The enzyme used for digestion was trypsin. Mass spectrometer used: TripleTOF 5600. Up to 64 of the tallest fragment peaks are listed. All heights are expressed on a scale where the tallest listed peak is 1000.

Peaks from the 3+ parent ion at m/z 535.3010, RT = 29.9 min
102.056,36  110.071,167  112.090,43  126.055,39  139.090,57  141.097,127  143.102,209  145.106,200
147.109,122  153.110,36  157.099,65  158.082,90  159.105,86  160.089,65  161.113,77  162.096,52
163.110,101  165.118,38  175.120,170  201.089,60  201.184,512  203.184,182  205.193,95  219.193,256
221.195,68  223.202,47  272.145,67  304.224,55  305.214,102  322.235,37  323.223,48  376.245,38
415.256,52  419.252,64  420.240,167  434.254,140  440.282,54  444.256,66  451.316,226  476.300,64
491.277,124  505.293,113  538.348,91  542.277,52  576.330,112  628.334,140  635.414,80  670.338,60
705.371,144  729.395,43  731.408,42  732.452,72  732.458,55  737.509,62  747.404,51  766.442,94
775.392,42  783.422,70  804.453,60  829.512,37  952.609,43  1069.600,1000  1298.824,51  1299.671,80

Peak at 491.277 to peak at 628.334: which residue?
The residue matching the gap of 137.057 is histidine (H), residue mass 137.059.

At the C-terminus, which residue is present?
Residue: lysine (K).

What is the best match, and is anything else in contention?
[iTRAQ8plex]-DAHFPPPSK[iTRAQ8plex] - fairly confident

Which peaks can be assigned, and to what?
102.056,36[?]  110.071,167[imm H]  112.090,43[?]  126.055,39[?]  139.090,57[?]  141.097,127[?]  143.102,209[?]  145.106,200[?]
147.109,122[?]  153.110,36[?]  157.099,65[?]  158.082,90[?]  159.105,86[?]  160.089,65[?]  161.113,77[?]  162.096,52[?]
163.110,101[?]  165.118,38[?]  175.120,170[?]  201.089,60[?]  201.184,512[?]  203.184,182[?]  205.193,95[?]  219.193,256[?]
221.195,68[?]  223.202,47[?]  272.145,67[?]  304.224,55[?]  305.214,102[tag ion]  322.235,37[?]  323.223,48[?]  376.245,38[?]
415.256,52[y5²⁺]  419.252,64[?]  420.240,167[b1]  434.254,140[?]  440.282,54[?]  444.256,66[?]  451.316,226[y1]  476.300,64[?]
491.277,124[b2]  505.293,113[?]  538.348,91[y2]  542.277,52[?]  576.330,112[?]  628.334,140[b3]  635.414,80[y3]  670.338,60[?]
705.371,144[?]  729.395,43[?]  731.408,42[?]  732.452,72[?]  732.458,55[y4]  737.509,62[?]  747.404,51[a4]  766.442,94[?]
775.392,42[b4]  783.422,70[?]  804.453,60[?]  829.512,37[y5]  952.609,43[?]  1069.600,1000[?]  1298.824,51[?]  1299.671,80[?]